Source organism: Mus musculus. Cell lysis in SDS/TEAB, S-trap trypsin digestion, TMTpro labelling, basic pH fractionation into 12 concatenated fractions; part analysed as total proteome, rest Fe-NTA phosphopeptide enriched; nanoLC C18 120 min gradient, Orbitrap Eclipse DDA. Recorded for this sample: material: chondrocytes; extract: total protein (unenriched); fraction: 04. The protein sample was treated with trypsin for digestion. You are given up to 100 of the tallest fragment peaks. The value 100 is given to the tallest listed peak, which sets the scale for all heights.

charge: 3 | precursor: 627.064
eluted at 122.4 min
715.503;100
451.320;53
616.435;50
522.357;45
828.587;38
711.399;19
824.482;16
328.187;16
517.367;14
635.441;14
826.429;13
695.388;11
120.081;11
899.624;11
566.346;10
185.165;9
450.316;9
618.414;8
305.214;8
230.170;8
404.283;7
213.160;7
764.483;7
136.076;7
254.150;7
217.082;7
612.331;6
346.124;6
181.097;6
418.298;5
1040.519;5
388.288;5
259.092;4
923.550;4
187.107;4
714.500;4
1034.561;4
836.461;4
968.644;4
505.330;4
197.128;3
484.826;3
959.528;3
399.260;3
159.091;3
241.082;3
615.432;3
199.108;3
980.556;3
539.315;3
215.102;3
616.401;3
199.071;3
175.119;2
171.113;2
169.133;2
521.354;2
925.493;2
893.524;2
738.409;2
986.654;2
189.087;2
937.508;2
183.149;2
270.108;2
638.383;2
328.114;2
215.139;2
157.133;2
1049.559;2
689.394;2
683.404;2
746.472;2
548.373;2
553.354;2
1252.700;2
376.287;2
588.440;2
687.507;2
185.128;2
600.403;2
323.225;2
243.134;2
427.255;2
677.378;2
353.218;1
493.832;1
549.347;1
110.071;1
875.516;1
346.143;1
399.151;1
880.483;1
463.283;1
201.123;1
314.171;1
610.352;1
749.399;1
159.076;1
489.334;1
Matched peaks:
ion	m/z
y1 +K(+304.21)	451.320
y2 +A	522.357
y3 +L	635.441
y4 +E	764.483
y5 +E	893.524
y6 +S	980.556
b1 +(+304.21)-V	404.283
b2 +L	517.367
b3 +V	616.435
b4 +V	715.503
b5 +L	828.587
b6 +A	899.624
b7 +S	986.654
y2-NH3	505.330
y3-NH3	618.414
y4-H2O	746.472
y5-H2O	875.516
y7-NH3	1034.561
b7-H2O	968.644
a1	376.287
a3	588.440
a4	687.507
LA-CO internal	157.133
AS internal	159.076
LA internal	185.128
LV-CO internal	185.165
SE-CO internal	189.087
SE-H2O internal	199.071
LV internal	213.160
EL-CO internal	215.139
SE internal	217.082
EE-H2O internal	241.082
EL internal	243.134
EE internal	259.092
ELA internal	314.171
SEE-H2O internal	328.114
SEE internal	346.124
intact tag	305.214
Sequence: (+304.21)-VLVVLASEELAK(+304.21) - 0.99
PTMs: a TMTpro tag on the N-terminus and a TMTpro tag on K12 | Explained intensity: 63% | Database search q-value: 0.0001 | Source protein: Extended synaptotagmin-2 (Esyt2, Q3TZZ7)